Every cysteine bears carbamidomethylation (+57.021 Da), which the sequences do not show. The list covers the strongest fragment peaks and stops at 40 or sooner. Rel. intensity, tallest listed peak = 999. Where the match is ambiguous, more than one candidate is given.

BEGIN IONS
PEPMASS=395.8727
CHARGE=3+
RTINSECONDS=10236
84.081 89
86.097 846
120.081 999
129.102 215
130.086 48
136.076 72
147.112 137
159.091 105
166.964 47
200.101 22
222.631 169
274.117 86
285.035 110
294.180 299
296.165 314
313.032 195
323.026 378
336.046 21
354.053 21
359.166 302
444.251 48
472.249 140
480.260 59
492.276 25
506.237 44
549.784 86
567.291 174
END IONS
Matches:
- SDRIFSWFK 99%
Mods: none
Chemical formula: C57H80N14O14
Calculated mass: 1184.5978 Da
Error: -1.3 ppm
Backbone bonds with an ion: 8 of 8
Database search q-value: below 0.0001
Source protein: Uncharacterized protein (PP_5526, A0A140FW80)
Location: 150-158
Organism: Pseudomonas putida
Observed mass: 1184.596 Da
Residues the ladder does not order: none
Fragment annotation:
84.081	K-NH3 immonium
86.097	L/I immonium
120.081	F immonium
129.102	y1-H2O
130.086	y1-NH3
147.112	y1
159.091	W immonium
274.117	internal SW
294.180	y2
359.166	b3
444.251	a4
472.249	b4
480.260	y3
492.276	y7^2
549.784	y8^2
567.291	y4

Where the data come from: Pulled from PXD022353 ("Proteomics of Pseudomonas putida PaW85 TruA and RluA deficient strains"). The sample comes from Pseudomonas putida KT2440. Sample conditions: strain: PaW85 (KT2440 isogenic); material: whole cells; genotype: rluA deletion; medium: M9 glucose + casamino acids; time: mid-log phase. The digest was prepared with trypsin. The spectra were recorded on LTQ Orbitrap XL.